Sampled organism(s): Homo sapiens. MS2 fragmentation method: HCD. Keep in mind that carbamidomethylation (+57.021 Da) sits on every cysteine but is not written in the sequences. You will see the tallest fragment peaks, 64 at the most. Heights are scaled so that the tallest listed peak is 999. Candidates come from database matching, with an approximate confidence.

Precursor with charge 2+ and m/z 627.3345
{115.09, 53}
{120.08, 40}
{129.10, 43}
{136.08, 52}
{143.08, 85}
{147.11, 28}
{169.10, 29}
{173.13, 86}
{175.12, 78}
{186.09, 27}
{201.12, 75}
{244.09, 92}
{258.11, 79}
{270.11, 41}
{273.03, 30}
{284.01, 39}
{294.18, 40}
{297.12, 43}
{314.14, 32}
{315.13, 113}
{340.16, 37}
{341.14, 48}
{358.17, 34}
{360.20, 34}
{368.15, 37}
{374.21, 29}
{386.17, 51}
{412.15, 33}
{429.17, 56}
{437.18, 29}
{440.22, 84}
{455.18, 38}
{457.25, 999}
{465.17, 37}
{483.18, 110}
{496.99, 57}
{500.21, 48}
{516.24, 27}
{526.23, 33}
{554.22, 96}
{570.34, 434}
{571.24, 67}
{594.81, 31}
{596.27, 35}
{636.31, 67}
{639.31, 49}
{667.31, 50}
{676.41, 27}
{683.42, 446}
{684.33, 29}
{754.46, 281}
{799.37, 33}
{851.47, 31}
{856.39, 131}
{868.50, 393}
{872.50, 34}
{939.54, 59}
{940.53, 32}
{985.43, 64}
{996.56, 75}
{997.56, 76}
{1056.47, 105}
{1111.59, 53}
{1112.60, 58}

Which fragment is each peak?
115.09	a2
143.08	b2
169.10	internal-PA
175.12	y1
186.09	internal-AN
244.09	internal-ADG
258.11	b3
297.12	b4-H2O
314.14	internal-GANA
315.13	b4
358.17	a5
360.20	y3
368.15	b5-H2O
386.17	b5
440.22	y4-NH3
457.25	y4
483.18	b6-NH3
500.21	b6
554.22	b7-NH3
570.34	y5
571.24	b7
667.31	b8-NH3
683.42	y6
684.33	b8
754.46	y7
851.47	y8-NH3
868.50	y8
939.54	y9
996.56	y10
997.56	y10 iso1
1111.59	y11
1112.60	y11 iso1

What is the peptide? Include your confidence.
1. AADGANALLPANR 0.99